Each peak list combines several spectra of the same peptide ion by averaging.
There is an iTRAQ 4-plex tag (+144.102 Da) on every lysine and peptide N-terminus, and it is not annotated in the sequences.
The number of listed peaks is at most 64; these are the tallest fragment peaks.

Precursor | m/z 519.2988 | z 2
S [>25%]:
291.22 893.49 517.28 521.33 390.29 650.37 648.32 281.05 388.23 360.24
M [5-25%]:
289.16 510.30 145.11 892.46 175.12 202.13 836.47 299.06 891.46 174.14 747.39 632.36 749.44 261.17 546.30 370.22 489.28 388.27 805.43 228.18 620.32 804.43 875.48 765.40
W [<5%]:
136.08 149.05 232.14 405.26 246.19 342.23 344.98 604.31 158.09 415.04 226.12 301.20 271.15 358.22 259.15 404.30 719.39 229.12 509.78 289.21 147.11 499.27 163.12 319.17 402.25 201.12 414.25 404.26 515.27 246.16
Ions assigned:
291.22  y1
390.29  y2
521.33  y3
650.37  y4
749.44  y5
836.47  y6
202.13  b1
289.16  b2
388.23  b3
517.28  b4
648.32  b5
747.39  b6
632.36  y4-H2O
271.15  b2-H2O
370.22  b3-H2O
499.27  b4-H2O
174.14  a1
261.17  a2
360.24  a3
489.28  a4
620.32  a5
719.39  a6
510.30  prec-H2O++
201.12  internal-VE-CO
229.12  internal-VE
145.11  whole tag
Leading candidate: GSVEMVK
Confidence: very strong
PTMs: only the fixed ones
Molecular formula: C39[13C]6H80N10[15N]2O13S
Calculated mass: 1036.5831 Da
Intensity explained: 66%

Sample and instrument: The sample material stems from Plasmodium falciparum. Precursor fragmentation: HCD.